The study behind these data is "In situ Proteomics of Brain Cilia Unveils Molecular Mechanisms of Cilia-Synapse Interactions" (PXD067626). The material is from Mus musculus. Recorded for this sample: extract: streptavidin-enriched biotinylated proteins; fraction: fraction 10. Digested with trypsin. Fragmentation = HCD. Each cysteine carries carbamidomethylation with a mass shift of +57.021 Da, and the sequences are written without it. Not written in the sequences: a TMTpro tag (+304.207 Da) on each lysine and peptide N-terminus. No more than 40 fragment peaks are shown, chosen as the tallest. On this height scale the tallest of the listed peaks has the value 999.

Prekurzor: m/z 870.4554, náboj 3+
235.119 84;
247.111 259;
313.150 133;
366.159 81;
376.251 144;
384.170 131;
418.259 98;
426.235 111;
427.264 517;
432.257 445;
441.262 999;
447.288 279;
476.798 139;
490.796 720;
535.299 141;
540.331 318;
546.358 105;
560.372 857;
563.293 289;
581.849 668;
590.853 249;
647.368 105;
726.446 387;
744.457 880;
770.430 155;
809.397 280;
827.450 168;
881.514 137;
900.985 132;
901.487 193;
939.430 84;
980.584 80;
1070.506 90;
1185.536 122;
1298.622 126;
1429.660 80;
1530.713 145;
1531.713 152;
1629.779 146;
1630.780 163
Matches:
1) AALPSHVVTMLDNFPTNLHPM (confidence 99%)
Modified residues: only the fixed ones | Molecular formula: C111[13C]7H186N28[15N]2O32S2 | Calculated monoisotopic mass: 2608.3466 Da | Mass error: -0.9 ppm | Matched intensity: 90% | Cleavages seen: 15 of 20 | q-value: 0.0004 | Species: Mus musculus | Measured neutral mass: 2608.344 Da | Cleavage: one end was not made by the enzyme | Stretches of unproven order: P4-S5, P15-L18, P20-M21
Assigned peaks:
m/z 235.119: internal HP
m/z 247.111: y2
m/z 313.150: internal PTN
m/z 366.159: y3-18
m/z 376.251: b1
m/z 384.170: y3
m/z 426.235: internal PTNL
m/z 432.257: b6-18^2
m/z 441.262: b6^2
m/z 447.288: b2
m/z 490.796: b7^2
m/z 540.331: b8^2
m/z 560.372: b3
m/z 563.293: internal PTNLH
m/z 581.849: b9-18^2
m/z 590.853: b9^2
m/z 647.368: b10-18^2
m/z 726.446: b5-18
m/z 744.457: b5
m/z 770.430: b12^2
m/z 809.397: y7
m/z 827.450: b13^2
m/z 881.514: b6
m/z 900.985: b14^2
m/z 901.487: b14^2 13C
m/z 939.430: y8-17
m/z 980.584: b7
m/z 1070.506: y9
m/z 1185.536: y10
m/z 1298.622: y11
m/z 1429.660: y12
m/z 1530.713: y13
m/z 1531.713: y13 13C
m/z 1629.779: y14
m/z 1630.780: y14 13C